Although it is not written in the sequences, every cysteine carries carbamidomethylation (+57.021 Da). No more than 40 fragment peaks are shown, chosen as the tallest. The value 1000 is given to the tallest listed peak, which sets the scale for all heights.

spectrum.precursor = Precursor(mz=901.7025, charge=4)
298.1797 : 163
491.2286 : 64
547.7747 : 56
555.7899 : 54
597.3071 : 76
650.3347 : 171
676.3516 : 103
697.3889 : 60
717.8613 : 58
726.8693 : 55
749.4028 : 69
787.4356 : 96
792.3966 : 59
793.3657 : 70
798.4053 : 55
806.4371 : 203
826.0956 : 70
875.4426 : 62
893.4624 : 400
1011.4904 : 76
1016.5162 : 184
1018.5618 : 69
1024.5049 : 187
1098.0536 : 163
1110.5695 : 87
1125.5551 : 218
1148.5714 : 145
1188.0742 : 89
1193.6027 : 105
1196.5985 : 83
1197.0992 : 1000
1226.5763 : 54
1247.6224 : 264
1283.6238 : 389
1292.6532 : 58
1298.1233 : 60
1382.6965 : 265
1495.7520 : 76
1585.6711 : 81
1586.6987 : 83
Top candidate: SYPFVLSANLHGGSLVVNYPFDDDEQGLATYSK
Conf.: toss-up, 60%
Could also be: anything else, toss-up, 40%
Annotation: 1226.5763 (y11), 1585.6711 (y14), 793.3657 (y14^2), 1188.0742 (y22^2)

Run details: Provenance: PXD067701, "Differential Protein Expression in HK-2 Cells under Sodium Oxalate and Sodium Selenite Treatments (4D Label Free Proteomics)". Derived from Homo sapiens. Recorded for this sample: strain: HK-2; material: cells. The protease here was trypsin. The spectra come from Q Exactive, and fragmentation was by HCD.